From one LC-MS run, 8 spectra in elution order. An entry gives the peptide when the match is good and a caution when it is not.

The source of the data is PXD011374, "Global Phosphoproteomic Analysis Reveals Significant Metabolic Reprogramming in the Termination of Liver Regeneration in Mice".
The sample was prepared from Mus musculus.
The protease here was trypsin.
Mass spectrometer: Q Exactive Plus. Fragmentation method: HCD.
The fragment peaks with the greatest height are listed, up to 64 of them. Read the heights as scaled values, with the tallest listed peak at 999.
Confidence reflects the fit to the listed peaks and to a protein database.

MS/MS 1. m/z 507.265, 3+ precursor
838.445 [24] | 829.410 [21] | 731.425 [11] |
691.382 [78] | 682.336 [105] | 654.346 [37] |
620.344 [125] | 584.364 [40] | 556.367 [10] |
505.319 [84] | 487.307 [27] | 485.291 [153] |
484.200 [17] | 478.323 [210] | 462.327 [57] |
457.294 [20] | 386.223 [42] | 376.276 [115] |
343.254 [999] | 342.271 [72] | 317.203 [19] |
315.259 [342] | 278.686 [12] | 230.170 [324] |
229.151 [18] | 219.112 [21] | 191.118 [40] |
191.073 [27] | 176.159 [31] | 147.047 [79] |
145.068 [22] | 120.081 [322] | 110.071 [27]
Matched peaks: 376.276 -> y1 +K(+229.16), 505.319 -> y2 +E, 620.344 -> y3 +D, 691.382 -> y4 +A, 838.445 -> y5 +F, 317.203 -> b1 +(+229.16)-S, 484.200 -> b2 +S(+79.97), 682.336 -> b4 +VV, 829.410 -> b5 +F, 487.307 -> y2-H2O, 386.223 -> b2-H3PO4, 485.291 -> b3-H3PO4, 584.364 -> b4-H3PO4, 731.425 -> b5-H3PO4, 654.346 -> a4, 120.081 -> Imm-F, 230.170 -> whole tag
Candidate sequences:
1. (+229.16)-SS(+79.97)VVFADEK(+229.16) - 95%
Backbone bonds with an ion: 7 of 8
Species: Mus musculus
Observed mass: 1518.773 Da

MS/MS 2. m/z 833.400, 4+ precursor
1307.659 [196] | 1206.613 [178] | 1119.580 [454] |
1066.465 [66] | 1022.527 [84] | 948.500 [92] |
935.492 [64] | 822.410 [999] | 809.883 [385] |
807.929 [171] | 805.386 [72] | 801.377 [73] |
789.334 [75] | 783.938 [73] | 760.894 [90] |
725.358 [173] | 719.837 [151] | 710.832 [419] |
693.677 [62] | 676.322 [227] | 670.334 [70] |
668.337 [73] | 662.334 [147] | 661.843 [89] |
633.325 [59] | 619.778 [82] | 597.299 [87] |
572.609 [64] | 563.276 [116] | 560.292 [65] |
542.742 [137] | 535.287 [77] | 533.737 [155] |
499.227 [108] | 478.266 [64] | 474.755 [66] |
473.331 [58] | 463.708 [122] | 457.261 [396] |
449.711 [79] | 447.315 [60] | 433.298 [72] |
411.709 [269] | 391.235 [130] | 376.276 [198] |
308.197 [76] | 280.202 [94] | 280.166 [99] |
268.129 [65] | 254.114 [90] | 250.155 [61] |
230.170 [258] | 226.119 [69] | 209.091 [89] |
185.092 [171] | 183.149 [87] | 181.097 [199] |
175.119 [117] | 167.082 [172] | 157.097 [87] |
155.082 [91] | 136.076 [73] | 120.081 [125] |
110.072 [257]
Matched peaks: 175.119 -> y1 +R, 597.299 -> y5, 668.337 -> y6 +A, 725.358 -> y7 +G, 822.410 -> y8 +P, 411.709 -> y8 2+, 935.492 -> y9 +L, 1022.527 -> y10 +S, 1119.580 -> y11 +P, 560.292 -> y11 2+, 1206.613 -> y12 +S, 1307.659 -> y13 +T, 807.929 -> y16 2+ +PPL, 463.708 -> b6 2+, 499.227 -> b7 2+ +A, 542.742 -> b8 2+ +S, 619.778 -> b10 2+ +PG, 676.322 -> b11 2+ +L, 805.386 -> y8-NH3, 457.261 -> b3-H3PO4, 1066.465 -> b8-H2O, 533.737 -> b8-H2O 2+, 710.832 -> b12-H3PO4 2+, 809.883 -> b14-H3PO4 2+, 155.082 -> internal PG, 157.097 -> internal SP-CO, 167.082 -> internal SP-H2O, 185.092 -> internal SP, 226.119 -> internal PGA, 308.197 -> internal PPL, 110.072 -> Imm-H, 120.081 -> Imm-F, 230.170 -> whole tag
Candidate sequences:
1. (+229.16)-ASS(+79.97)PHHASPGLS(+79.97)PTPPLTSPSLPGASTFSR - 45%
2. (+229.16)-ASS(+79.97)PHHASPGLSPT(+79.97)PPLTSPSLPGASTFSR - 30%
3. (+229.16)-AS(+79.97)SPHHASPGLS(+79.97)PTPPLTSPSLPGASTFSR - 10%
4. (+229.16)-AS(+79.97)SPHHASPGLSPT(+79.97)PPLTSPSLPGASTFSR - 5%
Localization is not certain.
Species: Mus musculus
Observed mass: 3329.571 Da

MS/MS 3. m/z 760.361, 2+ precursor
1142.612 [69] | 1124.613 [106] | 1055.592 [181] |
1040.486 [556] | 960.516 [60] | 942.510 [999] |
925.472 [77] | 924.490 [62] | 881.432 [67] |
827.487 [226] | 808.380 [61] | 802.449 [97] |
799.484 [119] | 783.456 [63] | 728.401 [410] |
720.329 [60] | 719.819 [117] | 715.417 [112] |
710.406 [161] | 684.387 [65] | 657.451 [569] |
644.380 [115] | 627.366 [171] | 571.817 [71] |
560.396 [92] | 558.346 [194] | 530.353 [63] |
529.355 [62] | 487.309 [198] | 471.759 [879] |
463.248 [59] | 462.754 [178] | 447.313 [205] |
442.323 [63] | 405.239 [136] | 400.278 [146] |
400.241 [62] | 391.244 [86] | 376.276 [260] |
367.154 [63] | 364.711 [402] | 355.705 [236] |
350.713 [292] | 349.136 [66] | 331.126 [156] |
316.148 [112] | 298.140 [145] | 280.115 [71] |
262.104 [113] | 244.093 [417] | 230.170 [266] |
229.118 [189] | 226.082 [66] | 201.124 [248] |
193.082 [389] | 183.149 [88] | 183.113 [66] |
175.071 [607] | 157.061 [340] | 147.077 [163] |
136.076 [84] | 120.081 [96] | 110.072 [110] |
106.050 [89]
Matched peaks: 106.050 -> y1 +S, 193.082 -> y2 +S, 280.115 -> y3 +S, 400.278 -> b2 +(+229.16)-GL, 487.309 -> b3 +S, 558.346 -> b4 +A, 1040.486 -> b8, 175.071 -> y2-H2O, 262.104 -> y3-H2O, 349.136 -> y4-H2O, 627.366 -> b5-H3PO4, 808.380 -> b6-H2O, 827.487 -> b7-H3PO4, 942.510 -> b8-H3PO4, 1055.592 -> b9-H3PO4, 530.353 -> a4, 298.140 -> internal TVD-H2O, 316.148 -> internal TVD, 230.170 -> whole tag
Candidate sequences:
1. (+229.16)-GLSAS(+79.97)TVDLSSSS - 90%
2. (+229.16)-GLSAST(+79.97)VDLSSSS - 10%
Localization is not certain.
Backbone bonds with an ion: 7 of 12
Species: Mus musculus
Observed mass: 1518.707 Da

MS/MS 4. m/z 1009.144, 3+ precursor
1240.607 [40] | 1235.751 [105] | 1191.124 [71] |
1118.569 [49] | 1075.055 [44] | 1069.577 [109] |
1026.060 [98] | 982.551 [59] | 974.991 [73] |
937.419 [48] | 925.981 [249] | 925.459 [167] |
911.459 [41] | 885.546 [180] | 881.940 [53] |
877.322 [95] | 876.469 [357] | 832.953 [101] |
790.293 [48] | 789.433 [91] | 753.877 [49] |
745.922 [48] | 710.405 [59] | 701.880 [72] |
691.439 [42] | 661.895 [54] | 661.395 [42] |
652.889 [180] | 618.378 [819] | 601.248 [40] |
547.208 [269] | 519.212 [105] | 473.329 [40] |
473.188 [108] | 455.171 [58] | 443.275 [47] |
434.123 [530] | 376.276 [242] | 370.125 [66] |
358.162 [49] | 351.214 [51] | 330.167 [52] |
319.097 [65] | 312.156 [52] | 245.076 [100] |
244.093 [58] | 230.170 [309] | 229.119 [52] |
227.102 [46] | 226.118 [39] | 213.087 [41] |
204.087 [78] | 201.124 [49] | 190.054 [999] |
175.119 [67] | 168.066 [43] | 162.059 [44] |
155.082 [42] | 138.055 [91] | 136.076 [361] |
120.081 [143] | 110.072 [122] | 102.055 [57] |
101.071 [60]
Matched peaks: 376.276 -> y1 +K(+229.16), 691.439 -> y4 +PAF, 885.546 -> y6 +PP, 443.275 -> y6 2+, 1235.751 -> y9 +PPR, 618.378 -> y9 2+, 701.880 -> y10 2+ +S(+79.97), 881.940 -> y14 2+, 925.459 -> y15 2+ +S, 974.991 -> y16 2+ +V, 1075.055 -> y18 2+ +SL, 1118.569 -> y19 2+ +S, 190.054 -> b1 +(+42.01)-M(+15.99), 319.097 -> b2 +E, 434.123 -> b3 +D, 547.208 -> b4 +I, 790.293 -> b6 +DQ, 877.322 -> b7 +S, 652.889 -> y10-H3PO4 2+, 710.405 -> y11-H3PO4 2+, 745.922 -> y12-H3PO4 2+, 789.433 -> y13-H3PO4 2+, 832.953 -> y14-H3PO4 2+, 876.469 -> y15-H3PO4 2+, 982.551 -> y17-H3PO4 2+, 1026.060 -> y18-H3PO4 2+, 1069.577 -> y19-H3PO4 2+, 1191.124 -> y21-H3PO4 2+, 370.125 -> b3-CH4SO, 162.059 -> a1, 519.212 -> a4, 201.124 -> internal SL, 229.119 -> internal DI, 244.093 -> internal DQ, 245.076 -> internal ED, 351.214 -> internal PPR, 358.162 -> internal EDI, 473.188 -> internal EDID, 101.071 -> Imm-Q, 102.055 -> Imm-E, 120.081 -> Imm-F, 230.170 -> whole tag
Candidate sequences:
1. (+42.01)-M(+15.99)EDIDQSSLVSSSADS(+79.97)PPRPPPAFK(+229.16) - 99%
Backbone bonds with an ion: 14 of 24
Species: Mus musculus
Observed mass: 3024.410 Da

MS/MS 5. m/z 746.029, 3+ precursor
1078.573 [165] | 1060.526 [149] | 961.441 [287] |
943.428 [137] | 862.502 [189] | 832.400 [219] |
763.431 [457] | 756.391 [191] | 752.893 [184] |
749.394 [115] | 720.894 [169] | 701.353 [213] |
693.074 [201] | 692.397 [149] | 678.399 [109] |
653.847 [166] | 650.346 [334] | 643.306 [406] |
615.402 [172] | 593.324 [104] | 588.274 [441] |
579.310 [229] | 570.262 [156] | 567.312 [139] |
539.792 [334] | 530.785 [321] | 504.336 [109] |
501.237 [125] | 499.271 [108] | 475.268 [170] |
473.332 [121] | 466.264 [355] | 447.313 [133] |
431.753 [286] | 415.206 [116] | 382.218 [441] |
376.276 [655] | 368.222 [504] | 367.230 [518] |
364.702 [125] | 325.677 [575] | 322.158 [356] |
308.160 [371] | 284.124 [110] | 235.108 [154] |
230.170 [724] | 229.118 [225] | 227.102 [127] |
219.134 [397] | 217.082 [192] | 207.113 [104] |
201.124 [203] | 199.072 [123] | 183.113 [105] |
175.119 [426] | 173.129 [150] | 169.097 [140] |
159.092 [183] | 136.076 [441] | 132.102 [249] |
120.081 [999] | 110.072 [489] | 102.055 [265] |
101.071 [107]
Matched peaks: 175.119 -> y1 +R, 367.230 -> b1 +(+229.16)-H, 593.324 -> b3 +PE, 650.346 -> b4 +G, 325.677 -> b4 2+, 763.431 -> b5 +I, 382.218 -> b5 2+, 862.502 -> b6 +V, 431.753 -> b6 2+, 475.268 -> b7 2+ +S, 1078.573 -> b8 +E, 539.792 -> b8 2+, 653.847 -> b10 2+ +VE, 501.237 -> y4-H3PO4, 588.274 -> y5-H3PO4, 701.353 -> y6-H3PO4, 832.400 -> y7-H3PO4, 961.441 -> y8-H3PO4, 466.264 -> b7-H2O 2+, 530.785 -> b8-H2O 2+, 173.129 -> internal LS-CO, 183.113 -> internal LS-H2O, 199.072 -> internal SE-H2O, 201.124 -> internal LS, 217.082 -> internal SE, 227.102 -> internal PE, 229.118 -> internal EV, 284.124 -> internal PEG, 101.071 -> Imm-Q, 102.055 -> Imm-E, 110.072 -> Imm-H, 230.170 -> whole tag
Candidate sequences:
1. (+229.16)-HPEGIVSEVEMLSS(+79.97)QER - 75%
2. (+229.16)-HPEGIVSEVEMLS(+79.97)SQER - 15%
Localization is not certain.
Species: Mus musculus
Observed mass: 2235.065 Da

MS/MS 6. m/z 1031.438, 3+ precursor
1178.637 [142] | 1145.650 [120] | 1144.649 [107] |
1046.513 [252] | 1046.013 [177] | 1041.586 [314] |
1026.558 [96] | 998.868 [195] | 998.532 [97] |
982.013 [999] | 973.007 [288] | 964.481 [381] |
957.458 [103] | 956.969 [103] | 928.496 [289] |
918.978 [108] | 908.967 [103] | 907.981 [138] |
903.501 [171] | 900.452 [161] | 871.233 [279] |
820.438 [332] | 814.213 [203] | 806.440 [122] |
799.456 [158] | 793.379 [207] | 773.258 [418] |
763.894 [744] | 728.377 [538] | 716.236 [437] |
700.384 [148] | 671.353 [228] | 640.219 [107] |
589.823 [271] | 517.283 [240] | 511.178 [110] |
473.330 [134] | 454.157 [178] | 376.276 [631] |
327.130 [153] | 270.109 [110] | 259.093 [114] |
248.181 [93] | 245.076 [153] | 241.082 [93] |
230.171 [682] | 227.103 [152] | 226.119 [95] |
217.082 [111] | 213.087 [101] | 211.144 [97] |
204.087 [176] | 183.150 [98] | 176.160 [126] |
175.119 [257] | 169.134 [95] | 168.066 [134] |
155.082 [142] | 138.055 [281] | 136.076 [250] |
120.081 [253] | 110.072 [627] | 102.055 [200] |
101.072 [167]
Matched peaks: 814.213 -> y7, 871.233 -> y8 +G, 700.384 -> b4, 799.456 -> b5 +V, 928.496 -> b6 +E, 1041.586 -> b7 +L, 1178.637 -> b8 +H, 589.823 -> b8 2+, 671.353 -> b9 2+ +Y, 728.377 -> b10 2+ +N, 763.894 -> b11 2+ +A, 820.438 -> b12 2+ +I, 900.452 -> b13 2+ +C(+57.02), 964.481 -> b14 2+ +Q, 1046.013 -> b15 2+ +Y, 245.076 -> y2-H2O, 716.236 -> y7-H3PO4, 773.258 -> y8-H3PO4, 155.082 -> internal GP, 270.109 -> internal PGD, 327.130 -> internal GPGD, 101.072 -> Imm-Q, 102.055 -> Imm-E, 110.072 -> Imm-H, 136.076 -> Imm-Y, 230.171 -> whole tag, 1046.513 -> b15 2+ isotope
Candidate sequences:
1. (+229.16)-ENQVVELHYNAIC(+57.02)QYMGPGDS(+79.97)DED - 99%
Backbone bonds with an ion: 14 of 23
Species: Mus musculus
Observed mass: 3091.292 Da

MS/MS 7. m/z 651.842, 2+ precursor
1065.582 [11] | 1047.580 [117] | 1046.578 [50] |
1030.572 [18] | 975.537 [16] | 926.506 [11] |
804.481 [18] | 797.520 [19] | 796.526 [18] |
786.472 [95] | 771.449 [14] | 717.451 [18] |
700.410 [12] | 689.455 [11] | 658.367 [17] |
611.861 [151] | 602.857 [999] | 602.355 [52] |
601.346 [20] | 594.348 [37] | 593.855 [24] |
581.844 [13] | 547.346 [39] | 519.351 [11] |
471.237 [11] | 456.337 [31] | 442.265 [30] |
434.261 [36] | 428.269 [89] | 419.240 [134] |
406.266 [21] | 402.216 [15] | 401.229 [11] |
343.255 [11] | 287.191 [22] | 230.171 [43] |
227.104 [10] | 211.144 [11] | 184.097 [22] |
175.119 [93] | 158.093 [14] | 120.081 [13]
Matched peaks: 175.119 -> y1 +R, 419.240 -> y3 +PF, 287.191 -> b1 +(+229.16)-G, 434.261 -> b2 +F, 547.346 -> b3 +L, 717.451 -> b5 +GL, 158.093 -> y1-NH3, 401.229 -> y3-H2O, 402.216 -> y3-NH3, 601.346 -> y5-H3PO4, 658.367 -> y6-H3PO4, 771.449 -> y7-H3PO4, 786.472 -> b6-H3PO4, 406.266 -> a2, 519.351 -> a3, 689.455 -> a5, 602.857 -> prec-H3PO4 2+, 120.081 -> Imm-F, 230.171 -> whole tag
Candidate sequences:
1. (+229.16)-GFLGLS(+79.97)PFR - 99%
Backbone bonds with an ion: 6 of 8
Observed mass: 1301.669 Da

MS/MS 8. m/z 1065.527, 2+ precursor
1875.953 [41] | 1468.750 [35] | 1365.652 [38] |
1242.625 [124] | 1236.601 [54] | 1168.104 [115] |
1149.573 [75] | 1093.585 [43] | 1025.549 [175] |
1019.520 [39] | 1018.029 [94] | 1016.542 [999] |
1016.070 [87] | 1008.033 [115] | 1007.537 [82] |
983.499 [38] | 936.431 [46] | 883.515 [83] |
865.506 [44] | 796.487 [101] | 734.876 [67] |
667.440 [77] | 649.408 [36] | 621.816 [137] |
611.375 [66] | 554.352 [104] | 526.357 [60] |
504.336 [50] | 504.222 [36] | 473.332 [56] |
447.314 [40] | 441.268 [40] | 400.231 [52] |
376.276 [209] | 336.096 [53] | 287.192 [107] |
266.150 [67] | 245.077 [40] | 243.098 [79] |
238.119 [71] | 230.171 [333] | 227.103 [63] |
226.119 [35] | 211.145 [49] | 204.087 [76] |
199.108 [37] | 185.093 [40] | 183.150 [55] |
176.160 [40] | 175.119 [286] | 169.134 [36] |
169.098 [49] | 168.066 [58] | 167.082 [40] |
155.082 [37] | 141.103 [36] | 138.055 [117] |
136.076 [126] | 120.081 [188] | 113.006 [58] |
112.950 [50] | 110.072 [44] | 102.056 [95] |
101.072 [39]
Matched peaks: 175.119 -> y1 +R, 983.499 -> y8, 287.192 -> b1 +(+229.16)-G, 441.268 -> b3 +PG, 554.352 -> b4 +L, 667.440 -> b5 +L, 796.487 -> b6 +E, 883.515 -> b7 +S, 1149.573 -> y10-H3PO4, 1236.601 -> y11-H3PO4, 1365.652 -> y12-H3PO4, 865.506 -> b7-H2O, 1242.625 -> b10-H2O, 526.357 -> a4, 1016.542 -> prec-H3PO4 2+, 155.082 -> internal PG, 167.082 -> internal SP-H2O, 185.093 -> internal SP, 102.056 -> Imm-E, 120.081 -> Imm-F, 230.171 -> whole tag
Candidate sequences:
1. (+229.16)-GPGLLESPS(+79.97)IFNFTADR - 90%
2. (+229.16)-GPGLLES(+79.97)PSIFNFTADR - 5%
Localization is not certain.
Backbone bonds with an ion: 8 of 16
Species: Mus musculus
Observed mass: 2129.039 Da